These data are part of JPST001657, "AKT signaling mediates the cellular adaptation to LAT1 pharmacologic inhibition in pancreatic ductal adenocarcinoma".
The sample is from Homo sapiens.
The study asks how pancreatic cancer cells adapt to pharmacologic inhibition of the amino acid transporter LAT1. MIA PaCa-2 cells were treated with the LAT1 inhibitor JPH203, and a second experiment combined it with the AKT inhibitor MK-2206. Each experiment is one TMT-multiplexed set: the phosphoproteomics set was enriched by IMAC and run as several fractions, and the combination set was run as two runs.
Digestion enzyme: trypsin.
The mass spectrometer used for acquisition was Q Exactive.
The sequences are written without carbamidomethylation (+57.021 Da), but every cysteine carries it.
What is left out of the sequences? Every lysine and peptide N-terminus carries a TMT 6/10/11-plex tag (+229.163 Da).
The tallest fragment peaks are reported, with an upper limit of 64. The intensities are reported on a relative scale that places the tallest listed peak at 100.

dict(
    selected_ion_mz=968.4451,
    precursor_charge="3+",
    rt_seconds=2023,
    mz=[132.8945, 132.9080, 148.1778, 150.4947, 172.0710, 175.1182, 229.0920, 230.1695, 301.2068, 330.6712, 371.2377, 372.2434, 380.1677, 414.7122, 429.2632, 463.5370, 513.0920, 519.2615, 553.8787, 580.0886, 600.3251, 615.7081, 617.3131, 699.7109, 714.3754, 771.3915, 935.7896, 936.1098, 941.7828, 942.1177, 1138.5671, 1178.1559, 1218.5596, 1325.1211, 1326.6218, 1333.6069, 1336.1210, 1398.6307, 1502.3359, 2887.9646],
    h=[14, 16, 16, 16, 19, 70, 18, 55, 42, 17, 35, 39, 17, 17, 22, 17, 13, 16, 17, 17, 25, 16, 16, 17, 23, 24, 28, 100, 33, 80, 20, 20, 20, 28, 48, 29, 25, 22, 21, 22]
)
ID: AAGGGGGGGGGGGGGGGGGGVGGGGAGGGAGGGRS(+79.97)PVR - 60%
Neutral mass: 2902.313 Da
What each peak is:
- int GGG, 172.0710
- y1, 175.1182
- int GGGG, 229.0920
- cleaved tag, 230.1695
- b1, 301.2068
- y3, 371.2377
- b2, 372.2434
- b3, 429.2632
- b6, 600.3251
- b8, 714.3754
- b9, 771.3915
- precursor-98(3+), 935.7896
- b20, 1398.6307